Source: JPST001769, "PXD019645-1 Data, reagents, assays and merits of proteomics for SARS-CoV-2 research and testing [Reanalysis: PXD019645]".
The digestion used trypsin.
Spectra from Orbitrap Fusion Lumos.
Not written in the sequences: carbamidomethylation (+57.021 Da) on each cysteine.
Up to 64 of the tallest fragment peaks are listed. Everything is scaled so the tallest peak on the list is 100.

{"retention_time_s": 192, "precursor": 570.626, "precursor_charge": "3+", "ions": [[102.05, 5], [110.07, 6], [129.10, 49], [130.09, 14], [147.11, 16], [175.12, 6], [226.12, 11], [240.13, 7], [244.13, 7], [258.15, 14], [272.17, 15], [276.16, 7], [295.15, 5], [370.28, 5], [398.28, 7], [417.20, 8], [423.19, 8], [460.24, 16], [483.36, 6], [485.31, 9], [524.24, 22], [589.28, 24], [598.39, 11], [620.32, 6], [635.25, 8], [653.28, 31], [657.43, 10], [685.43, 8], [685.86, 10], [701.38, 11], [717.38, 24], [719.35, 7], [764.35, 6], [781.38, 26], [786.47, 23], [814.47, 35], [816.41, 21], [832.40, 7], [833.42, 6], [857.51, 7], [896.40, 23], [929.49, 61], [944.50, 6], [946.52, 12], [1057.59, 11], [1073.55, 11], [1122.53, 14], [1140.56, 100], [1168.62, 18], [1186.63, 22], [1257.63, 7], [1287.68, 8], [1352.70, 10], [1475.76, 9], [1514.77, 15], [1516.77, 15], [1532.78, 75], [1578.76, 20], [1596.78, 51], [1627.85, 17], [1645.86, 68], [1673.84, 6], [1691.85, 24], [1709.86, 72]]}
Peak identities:
147.11	y1 +K
423.19	y3 +EM(ox)
524.24	y4 +T
653.28	y5 +E
816.41	b8
944.50	b9 +K
1057.59	b10 +I
1186.63	b11 +E
1287.68	b12 +T
129.10	y1-H2O
130.09	y1-NH3
460.24	y4-CH4SO
589.28	y5-CH4SO
1168.62	b11-H2O
1709.86	p
102.05	imm E
Candidate: DALTAEKSKIETEM(ox)K, 0.85
Chemical formula: C71H124N18O28S
Share of listed intensity explained: 28%
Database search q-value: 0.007
Observed mass: 1708.856 Da